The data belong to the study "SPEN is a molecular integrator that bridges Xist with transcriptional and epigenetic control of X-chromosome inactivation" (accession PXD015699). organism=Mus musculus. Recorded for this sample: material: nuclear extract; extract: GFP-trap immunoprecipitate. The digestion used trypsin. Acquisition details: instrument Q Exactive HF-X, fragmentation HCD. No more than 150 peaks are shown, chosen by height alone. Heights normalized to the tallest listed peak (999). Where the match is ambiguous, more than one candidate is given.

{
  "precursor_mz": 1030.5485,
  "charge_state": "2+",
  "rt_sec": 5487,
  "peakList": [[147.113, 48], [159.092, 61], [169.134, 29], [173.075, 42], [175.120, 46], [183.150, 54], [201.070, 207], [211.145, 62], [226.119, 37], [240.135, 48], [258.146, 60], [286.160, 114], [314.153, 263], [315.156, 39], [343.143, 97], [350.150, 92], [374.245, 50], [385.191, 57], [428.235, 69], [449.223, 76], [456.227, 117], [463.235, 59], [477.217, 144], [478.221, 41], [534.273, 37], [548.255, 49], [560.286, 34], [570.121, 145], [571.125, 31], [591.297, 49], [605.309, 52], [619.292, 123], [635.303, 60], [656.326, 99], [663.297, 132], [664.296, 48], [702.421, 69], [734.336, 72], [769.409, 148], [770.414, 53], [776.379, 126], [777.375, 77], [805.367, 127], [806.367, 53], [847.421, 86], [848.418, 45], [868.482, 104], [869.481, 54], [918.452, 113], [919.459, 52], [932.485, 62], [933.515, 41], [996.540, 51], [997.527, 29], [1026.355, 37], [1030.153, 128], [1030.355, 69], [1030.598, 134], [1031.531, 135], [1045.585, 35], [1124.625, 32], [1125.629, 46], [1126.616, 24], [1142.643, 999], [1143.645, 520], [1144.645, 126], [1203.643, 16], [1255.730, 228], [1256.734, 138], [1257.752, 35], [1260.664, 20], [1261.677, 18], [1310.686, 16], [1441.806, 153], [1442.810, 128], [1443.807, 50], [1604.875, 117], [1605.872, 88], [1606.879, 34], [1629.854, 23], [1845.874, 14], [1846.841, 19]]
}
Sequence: AAPCIYWLPLTESQIVQK
Conf.: very high, 99%
Other possibilities: none in contention
Theoretical neutral mass: 2059.0812 Da
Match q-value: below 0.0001
Neutral mass: 2059.082 Da
Order not shown by the fragments: A1-P3, L10-E12, S13-I15, V16-Q17
Ions assigned: 147.11 y1+; 374.25 y3+; 702.42 y6+; 1045.59 y9+; 1142.64 y10+; 1255.73 y11+; 1441.81 y12+; 1604.88 y13+; 240.14 b3+; 343.14 b4+; 456.23 b5+; 619.29 b6+; 805.37 b7+; 918.45 b8+; 258.15 y2-NH3+; 1124.63 y10-H2O+; 1125.63 y10-NH3+; 428.24 a5+; 591.30 a6+; 777.38 a7+; 173.08 PC-CO internal; 183.15 LP-CO internal; 201.07 PC internal; 211.15 LP internal; 314.15 PCI internal; 350.15 YW internal; 385.19 APCI internal; 463.24 IYW internal; 477.22 PCIY internal; 560.29 YWLP internal; 656.33 PLTESQ internal; 663.30 PCIYW internal; 776.38 PCIYWL internal; 159.09 immonium W; 315.16 PCI internal M+1; 478.22 PCIY internal M+1; 664.30 PCIYW internal M+1; 806.37 b7+ M+1; 919.46 b8+ M+1; 1143.65 y10+ M+1; 1144.65 y10+ M+2; 1256.73 y11+ M+1; 1442.81 y12+ M+1; 1443.81 y12+ M+2; 1605.87 y13+ M+1; 1606.88 y13+ M+2